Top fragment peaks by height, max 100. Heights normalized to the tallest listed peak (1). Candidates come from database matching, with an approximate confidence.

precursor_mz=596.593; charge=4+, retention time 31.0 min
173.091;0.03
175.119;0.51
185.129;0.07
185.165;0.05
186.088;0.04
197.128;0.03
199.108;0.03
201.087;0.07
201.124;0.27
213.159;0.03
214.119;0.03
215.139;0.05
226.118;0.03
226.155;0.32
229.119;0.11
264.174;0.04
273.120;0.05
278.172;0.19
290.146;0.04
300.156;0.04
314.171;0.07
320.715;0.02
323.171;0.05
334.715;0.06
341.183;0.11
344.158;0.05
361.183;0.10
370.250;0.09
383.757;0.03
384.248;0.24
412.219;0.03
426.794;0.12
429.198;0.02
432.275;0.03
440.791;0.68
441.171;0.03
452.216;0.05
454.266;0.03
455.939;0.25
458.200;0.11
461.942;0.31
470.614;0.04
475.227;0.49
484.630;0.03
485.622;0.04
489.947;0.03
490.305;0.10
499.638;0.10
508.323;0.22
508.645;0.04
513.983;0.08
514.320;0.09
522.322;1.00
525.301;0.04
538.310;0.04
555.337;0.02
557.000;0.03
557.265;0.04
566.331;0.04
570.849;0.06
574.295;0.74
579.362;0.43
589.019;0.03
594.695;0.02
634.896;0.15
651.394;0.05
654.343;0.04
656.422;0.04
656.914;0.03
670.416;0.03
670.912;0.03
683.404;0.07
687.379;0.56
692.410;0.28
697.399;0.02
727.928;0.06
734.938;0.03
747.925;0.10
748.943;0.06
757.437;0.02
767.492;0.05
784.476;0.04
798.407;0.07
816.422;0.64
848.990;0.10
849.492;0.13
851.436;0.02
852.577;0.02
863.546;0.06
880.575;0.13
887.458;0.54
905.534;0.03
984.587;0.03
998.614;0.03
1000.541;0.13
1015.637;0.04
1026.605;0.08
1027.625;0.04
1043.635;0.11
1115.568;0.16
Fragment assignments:
175.119  y1 +R
290.146  y2 +D
361.183  y3 +A
475.227  y4 +N
574.295  y5 +V
687.379  y6 +I
816.422  y7 +E
887.458  y8 +A
1000.541  y9 +L
1115.568  y10 +D
555.337  b4
278.172  b4++
334.715  b5++ +I
767.492  b6 +V
384.248  b6++
880.575  b7 +L
440.791  b7++
1043.635  b8 +Y
522.322  b8++
570.849  b9++ +P
634.896  b10++ +K
692.410  b11++ +D
461.942  b11+++
499.638  b12+++ +L
784.476  b13++ +A
848.990  b14++ +E
566.331  b14+++
905.534  b15++ +I
273.120  y2-NH3
344.158  y3-NH3
458.200  y4-NH3
557.265  y5-NH3
798.407  y7-H2O
538.310  b4-NH3
651.394  b5-NH3
863.546  b7-NH3
432.275  b7-NH3++
1026.605  b8-NH3
683.404  b11-H2O++
852.577  a7
1015.637  a8
173.091  internal-AE-CO
185.129  internal-LA
185.165  internal-IV-CO
186.088  internal-NA
201.087  internal-AE
201.124  internal-DL-CO
213.159  internal-IV
214.119  internal-VN
226.155  internal-PK
229.119  internal-DL
300.156  internal-DLA
314.171  internal-LAE
341.183  internal-PKD
429.198  internal-DLAE
454.266  internal-PKDL
525.301  internal-PKDLA
654.343  internal-PKDLAE
849.492  b14++ isotope
Plausible peptides:
1. RRIEIVLYPKDLAEIVNADR (confidence 0.99)
Mods: none
Molecular formula: C106H179N31O31
Calculated monoisotopic mass: 2382.3383 Da
Share of listed intensity explained: 79%
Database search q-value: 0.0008
Protein match: OmpA-like domain-containing protein (NITMOv2_2507, A0A0K2GD97)
Position in protein: 494-513
Taxon: Nitrospira moscoviensis
Neutral mass: 2382.343 Da
Peptide ends: one end was not made by the enzyme
Residues whose order the peaks leave open: R1-E4

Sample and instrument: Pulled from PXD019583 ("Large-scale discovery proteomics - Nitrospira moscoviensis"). This sample is of Nitrospira moscoviensis origin. Sample conditions: strain: M-1; genome: NZ_CP011801.1; material: cells; medium: NOB mineral salts medium with nitrite; setting: membrane bioreactor, steady state; extract: membrane protein fraction (DDM solubilised). The digestion used chymotrypsin. The spectra were recorded on Q Exactive.